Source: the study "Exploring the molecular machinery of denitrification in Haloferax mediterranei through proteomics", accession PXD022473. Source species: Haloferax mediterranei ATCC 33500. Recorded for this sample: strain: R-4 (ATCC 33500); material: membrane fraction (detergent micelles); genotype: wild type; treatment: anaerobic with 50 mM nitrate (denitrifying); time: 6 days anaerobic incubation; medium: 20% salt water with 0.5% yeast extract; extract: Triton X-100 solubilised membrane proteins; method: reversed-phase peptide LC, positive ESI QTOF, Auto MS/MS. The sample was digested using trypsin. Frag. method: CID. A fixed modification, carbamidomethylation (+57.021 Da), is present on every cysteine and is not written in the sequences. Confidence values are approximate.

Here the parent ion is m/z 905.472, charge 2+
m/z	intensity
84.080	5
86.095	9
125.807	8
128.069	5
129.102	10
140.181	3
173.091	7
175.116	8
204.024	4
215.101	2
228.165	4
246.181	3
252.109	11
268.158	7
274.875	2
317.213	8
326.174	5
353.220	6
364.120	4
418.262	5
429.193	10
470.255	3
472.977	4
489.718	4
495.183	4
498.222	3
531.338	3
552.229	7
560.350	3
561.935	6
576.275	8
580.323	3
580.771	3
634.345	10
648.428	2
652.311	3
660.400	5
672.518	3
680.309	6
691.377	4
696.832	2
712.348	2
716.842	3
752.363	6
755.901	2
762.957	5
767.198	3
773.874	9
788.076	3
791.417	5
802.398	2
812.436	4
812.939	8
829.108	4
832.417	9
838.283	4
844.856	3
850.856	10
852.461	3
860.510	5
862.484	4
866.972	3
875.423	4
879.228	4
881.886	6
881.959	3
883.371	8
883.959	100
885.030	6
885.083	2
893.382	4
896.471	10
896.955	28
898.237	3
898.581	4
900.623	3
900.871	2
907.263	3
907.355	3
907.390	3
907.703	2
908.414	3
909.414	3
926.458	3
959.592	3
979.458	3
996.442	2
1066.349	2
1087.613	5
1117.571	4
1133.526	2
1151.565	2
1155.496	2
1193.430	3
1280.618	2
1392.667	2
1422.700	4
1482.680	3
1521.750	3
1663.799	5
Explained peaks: 84.080 imm K-NH3; 86.095 imm L/I; 129.102 y1-H2O; 246.181 y2; 317.213 y3; 418.262 y4; 429.193 b4; 634.345 y11(2+); 660.400 y6; 680.309 b6; 691.377 y12(2+); 696.832 b12(2+); 755.901 y13(2+); 773.874 b14-H2O(2+); 812.436 y14(2+); 812.939 y14(2+) isotope; 832.417 b15(2+); 896.471 p-H2O(2+); 896.955 p-NH3(2+); 908.414 b8; 979.458 b9; 1133.526 b10-NH3; 1392.667 b12; 1663.799 b15
Proposed sequence: ADLENHEVAK[Carbamyl]ELTAVK
Confidence: 85%
Not ruled out: something unlisted [15%]
Molecular formula: C77H128N22O28 | Monoisotopic mass: 1808.9268 Da | Explained intensity: 29% | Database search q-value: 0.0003 | Protein match: ABC transporter substrate-binding protein (HFX_1687, I3R583) | Location: 320-335 | Observed mass: 1808.929 Da | Order not shown by the fragments: A1-D2, E7-V8, E11-L12